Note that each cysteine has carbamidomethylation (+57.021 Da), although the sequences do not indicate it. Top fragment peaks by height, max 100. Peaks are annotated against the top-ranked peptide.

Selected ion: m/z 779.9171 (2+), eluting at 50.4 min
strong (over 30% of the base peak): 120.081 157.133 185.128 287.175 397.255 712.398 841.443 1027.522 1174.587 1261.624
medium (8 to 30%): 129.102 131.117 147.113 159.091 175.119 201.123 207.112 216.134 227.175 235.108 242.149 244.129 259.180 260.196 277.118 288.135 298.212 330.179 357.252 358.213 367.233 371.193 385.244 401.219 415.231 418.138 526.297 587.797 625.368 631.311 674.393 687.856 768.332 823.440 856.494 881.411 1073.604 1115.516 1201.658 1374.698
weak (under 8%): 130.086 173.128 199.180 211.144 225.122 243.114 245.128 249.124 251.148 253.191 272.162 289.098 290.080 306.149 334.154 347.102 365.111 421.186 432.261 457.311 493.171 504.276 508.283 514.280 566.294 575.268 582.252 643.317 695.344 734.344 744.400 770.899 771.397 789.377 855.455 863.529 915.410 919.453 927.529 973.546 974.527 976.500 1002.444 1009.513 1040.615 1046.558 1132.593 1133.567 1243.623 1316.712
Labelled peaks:
y(1) 147.11
y(2) 260.20
y(3) 397.26
y(4) 526.30
y(5) 625.37
y(6) 712.40
y(7) 841.44
y(8) 1027.52
y(9) 1174.59
y(9) 2+ 587.80
y(10) 1261.62
y(10) 2+ 631.31
y(11) 1374.70
y(11) 2+ 687.86
y(12) 2+ 744.40
b(2) 185.13
b(3) 298.21
b(4) 385.24
y(1)-H2O 129.10
y(1)-NH3 130.09
y(4)-H2O 508.28
y(7)-H2O 823.44
y(8)-H2O 1009.51
y(10)-H2O 1243.62
b(4)-H2O 367.23
a(2) 157.13
a(4) 357.25
prec-NH3 2+ 771.40
int. IS-CO 173.13
int. LI-CO 199.18
int. IS 201.12
int. SF-CO 207.11
int. LI 227.18
int. SF 235.11
int. HL 251.15
int. FW 334.15
int. SFW 421.19
imm. F 120.08
imm. W 159.09
Ranked matches:
* ALISFWESVEHLK | almost certain
PTMs: none
Precursor mass error: +0.3 ppm
Intensity explained: 63%
Order not fixed by the main ion series: none

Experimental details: Recorded for this sample: run type: standard. The experiment used HCD for fragmentation. Origin: chemical peptide synthesis.